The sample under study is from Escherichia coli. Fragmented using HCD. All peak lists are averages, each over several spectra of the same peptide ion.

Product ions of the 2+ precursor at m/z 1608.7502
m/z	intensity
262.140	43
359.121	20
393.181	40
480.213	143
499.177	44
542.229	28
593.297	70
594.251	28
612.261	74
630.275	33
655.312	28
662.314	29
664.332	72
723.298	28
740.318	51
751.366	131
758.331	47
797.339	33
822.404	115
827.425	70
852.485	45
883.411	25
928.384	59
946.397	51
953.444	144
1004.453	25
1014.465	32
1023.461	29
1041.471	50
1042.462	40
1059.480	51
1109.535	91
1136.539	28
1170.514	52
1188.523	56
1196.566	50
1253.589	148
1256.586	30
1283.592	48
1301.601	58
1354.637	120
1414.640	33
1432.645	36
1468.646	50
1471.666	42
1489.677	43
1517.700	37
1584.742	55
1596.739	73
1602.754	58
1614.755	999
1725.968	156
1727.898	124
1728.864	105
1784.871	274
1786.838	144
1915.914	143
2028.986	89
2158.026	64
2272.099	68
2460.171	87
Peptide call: GGEDGTLQGMLELMGLPYTGSGVMASALSMDK (confidence 99%)
Modified residues: none | Calculated monoisotopic mass: 3215.4859 Da | Intensity explained: 77% | Organism: Escherichia coli
Explained peaks: 262.140 y2; 393.181 y3; 480.213 y4; 593.297 y5; 664.332 y6; 751.366 y7; 822.404 y8; 953.444 y9; 1109.535 y11; 1196.566 y12; 1253.589 y13; 1354.637 y14; 1517.700 y15; 1614.755 y16; 1784.871 y18; 1915.914 y19; 2028.986 y20; 2158.026 y21; 359.121 b4; 630.275 b7; 758.331 b8; 946.397 b10; 1059.480 b11; 1188.523 b12; 1301.601 b13; 1432.645 b14; 1489.677 b15; 1602.754 b16; 1596.739 y16-H2O; 499.177 b6-H2O; 612.261 b7-H2O; 740.318 b8-H2O; 797.339 b9-H2O; 928.384 b10-H2O; 1041.471 b11-H2O; 1042.462 b11-NH3; 1170.514 b12-H2O; 1283.592 b13-H2O; 1414.640 b14-H2O; 1471.666 b15-H2O; 1584.742 b16-H2O